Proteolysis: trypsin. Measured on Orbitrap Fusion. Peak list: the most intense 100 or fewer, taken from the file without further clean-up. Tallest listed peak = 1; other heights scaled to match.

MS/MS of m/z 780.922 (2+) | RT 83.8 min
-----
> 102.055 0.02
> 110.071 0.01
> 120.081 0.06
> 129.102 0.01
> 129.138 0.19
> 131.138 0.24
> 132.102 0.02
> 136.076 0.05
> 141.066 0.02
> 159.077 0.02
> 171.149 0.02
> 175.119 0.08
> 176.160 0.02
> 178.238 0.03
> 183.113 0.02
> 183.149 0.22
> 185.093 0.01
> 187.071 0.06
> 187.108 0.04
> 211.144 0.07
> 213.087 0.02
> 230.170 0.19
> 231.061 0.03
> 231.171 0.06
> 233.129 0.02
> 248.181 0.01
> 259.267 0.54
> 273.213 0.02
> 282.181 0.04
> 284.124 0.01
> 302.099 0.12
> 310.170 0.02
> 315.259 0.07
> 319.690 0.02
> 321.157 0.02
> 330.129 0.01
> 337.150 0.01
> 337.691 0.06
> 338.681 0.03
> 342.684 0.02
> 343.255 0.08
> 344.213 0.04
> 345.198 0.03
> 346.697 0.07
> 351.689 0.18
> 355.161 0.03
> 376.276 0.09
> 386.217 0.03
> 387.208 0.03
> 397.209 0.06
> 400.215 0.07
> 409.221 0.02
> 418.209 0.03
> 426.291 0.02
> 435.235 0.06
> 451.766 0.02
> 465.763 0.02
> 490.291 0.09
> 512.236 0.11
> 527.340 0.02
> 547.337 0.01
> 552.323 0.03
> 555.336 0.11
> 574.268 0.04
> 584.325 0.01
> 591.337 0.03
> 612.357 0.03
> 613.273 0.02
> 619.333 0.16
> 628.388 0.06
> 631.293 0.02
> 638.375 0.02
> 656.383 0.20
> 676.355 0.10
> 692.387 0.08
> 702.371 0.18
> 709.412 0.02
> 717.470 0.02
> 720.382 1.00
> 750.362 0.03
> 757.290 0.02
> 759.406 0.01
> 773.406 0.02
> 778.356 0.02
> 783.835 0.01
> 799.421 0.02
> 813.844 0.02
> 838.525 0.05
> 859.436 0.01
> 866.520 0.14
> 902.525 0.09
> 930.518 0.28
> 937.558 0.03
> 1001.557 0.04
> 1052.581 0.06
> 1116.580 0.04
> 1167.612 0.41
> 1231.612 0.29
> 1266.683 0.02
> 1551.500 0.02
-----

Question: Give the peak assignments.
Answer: 102.055 [immonium E]; 129.138 [reporter ion]; 131.138 [reporter ion]; 132.102 [y1]; 230.170 [intact tag]; 231.171 [y2]; 282.181 [internal-PIA]; 302.099 [internal-ADD]; 315.259 [a1]; 330.129 [internal-DDV]; 343.255 [b1]; 397.209 [internal-PIAD]; 426.291 [b2-CH4SO]; 490.291 [b2]; 512.236 [internal-PIADD]; 555.336 [b3-CH4SO]; 591.337 [a3]; 619.333 [b3]; 656.383 [b4-CH4SO]; 692.387 [a4]; 702.371 [b4-H2O]; 720.382 [b4]; 799.421 [b5-H2O]; 866.520 [b6-CH4SO]; 902.525 [a6]; 930.518 [b6]; 937.558 [b7-CH4SO]; 1001.557 [b7]; 1052.581 [b8-CH4SO]; 1116.580 [b8]; 1167.612 [b9-CH4SO]; 1231.612 [b9]; 1266.683 [b10-CH4SO]

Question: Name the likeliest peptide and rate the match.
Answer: [+229.1629]-IM[+15.9949]ETPIADDVVL
Match confidence: confident

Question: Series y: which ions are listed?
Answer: y1 and y2.

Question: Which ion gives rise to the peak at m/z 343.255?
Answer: The identity of the m/z 343.255 peak is b1: the first residue (I), charge 1+.

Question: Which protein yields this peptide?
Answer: L-asparaginase 1 (ansA, P26900), residues 318 to 329.